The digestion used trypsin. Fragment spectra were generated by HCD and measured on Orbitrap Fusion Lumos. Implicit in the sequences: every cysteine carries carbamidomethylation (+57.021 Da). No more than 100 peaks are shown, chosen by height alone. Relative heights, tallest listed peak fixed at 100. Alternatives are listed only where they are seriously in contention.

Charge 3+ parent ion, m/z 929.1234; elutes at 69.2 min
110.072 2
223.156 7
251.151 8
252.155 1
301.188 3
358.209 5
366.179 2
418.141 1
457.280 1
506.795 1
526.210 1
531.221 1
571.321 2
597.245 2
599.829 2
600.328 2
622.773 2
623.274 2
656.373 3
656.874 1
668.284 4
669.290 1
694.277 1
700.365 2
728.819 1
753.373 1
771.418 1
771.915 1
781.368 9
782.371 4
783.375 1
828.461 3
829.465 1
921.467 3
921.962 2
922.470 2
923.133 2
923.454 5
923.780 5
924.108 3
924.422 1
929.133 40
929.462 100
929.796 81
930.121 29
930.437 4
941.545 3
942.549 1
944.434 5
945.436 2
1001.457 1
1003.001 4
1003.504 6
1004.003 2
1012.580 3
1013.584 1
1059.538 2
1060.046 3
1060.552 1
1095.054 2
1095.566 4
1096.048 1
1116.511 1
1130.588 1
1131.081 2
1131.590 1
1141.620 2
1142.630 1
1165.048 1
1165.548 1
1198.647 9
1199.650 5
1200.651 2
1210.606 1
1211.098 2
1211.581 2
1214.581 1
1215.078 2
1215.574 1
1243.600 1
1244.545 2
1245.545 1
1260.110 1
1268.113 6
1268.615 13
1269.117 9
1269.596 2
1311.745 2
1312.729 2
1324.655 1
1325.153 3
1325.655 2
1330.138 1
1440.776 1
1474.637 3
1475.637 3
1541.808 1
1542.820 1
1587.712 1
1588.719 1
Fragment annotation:
301.19,y3
358.21,y4
457.28,y5
571.32,y6
700.37,y7
828.46,y8
941.55,y9
1012.58,y10
506.80,y10++
1141.62,y11
1198.65,y12
599.83,y12++
1311.75,y13
656.37,y13++
1440.78,y14
1541.81,y15
771.42,y15++
921.47,y18++
1003.00,y19++
1059.54,y20++
1095.05,y21++
1130.59,y22++
1210.61,y23++
1268.11,y24++
1324.66,y25++
251.15,b2
366.18,b3
526.21,b4
597.25,b5
668.28,b6
781.37,b7
944.43,b8
1001.46,b9
1244.55,b11
622.77,b11++
1474.64,b13
1587.71,b14
1165.05,b21++
1214.58,b22++
728.82,b13-H2O++
223.16,a2
753.37,a7
923.13,precursor-H2O+++
923.45,precursor-NH3+++
418.14,int. DCAA
110.07,imm. H
252.16,b2 isotope
600.33,y12++ isotope
623.27,b11++ isotope
656.87,y13++ isotope
669.29,b6 isotope
771.92,y15++ isotope
782.37,b7 isotope
783.38,b7 2nd isotope
829.47,y8 isotope
921.96,y18++ isotope
922.47,y18++ 2nd isotope
942.55,y9 isotope
945.44,b8 isotope
1003.50,y19++ isotope
1004.00,y19++ 2nd isotope
1013.58,y10 isotope
1060.05,y20++ isotope
1060.55,y20++ 2nd isotope
1131.08,y22++ isotope
1131.59,y22++ 2nd isotope
1142.63,y11 isotope
1165.55,b21++ isotope
1199.65,y12 isotope
1200.65,y12 2nd isotope
1211.10,y23++ isotope
1215.08,b22++ isotope
1215.57,b22++ 2nd isotope
1245.55,b11 isotope
1268.62,y24++ isotope
1269.12,y24++ 2nd isotope
1325.15,y25++ isotope
1325.66,y25++ 2nd isotope
1475.64,b13 isotope
1542.82,y15 isotope
1588.72,b14 isotope
First choice: HIDCAAIYGNETEIGEALKENVGPGK 0.99
Error: +3.4 ppm
Matched intensity: 43%
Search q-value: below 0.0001
Observed mass: 2784.348 Da